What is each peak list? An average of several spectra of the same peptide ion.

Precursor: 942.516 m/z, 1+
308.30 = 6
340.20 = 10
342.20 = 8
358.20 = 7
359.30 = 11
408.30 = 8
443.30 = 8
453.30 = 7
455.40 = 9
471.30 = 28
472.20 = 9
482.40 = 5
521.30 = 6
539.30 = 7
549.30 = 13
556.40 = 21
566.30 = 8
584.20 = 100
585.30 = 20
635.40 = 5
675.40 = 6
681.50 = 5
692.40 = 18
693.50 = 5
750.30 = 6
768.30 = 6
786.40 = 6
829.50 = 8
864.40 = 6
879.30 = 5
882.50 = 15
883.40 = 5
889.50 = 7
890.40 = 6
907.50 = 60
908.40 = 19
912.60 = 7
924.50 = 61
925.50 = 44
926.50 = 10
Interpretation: LHGYLPSR
Probability correct: 99%
Theoretical neutral mass: 941.5083 Da
Protein match: Pyruvate dehydrogenase E1 component (aceE, P0AFG8)
Location: 459-466
Organism: Escherichia coli
What each peak is: 359.30: y3; 443.30: a4; 453.30: b4-H2O; 471.30: b4; 472.20: b4 isotope; 556.40: a5; 566.30: b5-H2O; 584.20: b5; 585.30: b5 isotope; 635.40: y5; 692.40: y6; 693.50: y6 isotope; 829.50: y7; 924.50: parent-H2O

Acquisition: Source organism: Escherichia coli. The fragments were produced by CID. Expect fragment mass errors of up to 0.5 m/z.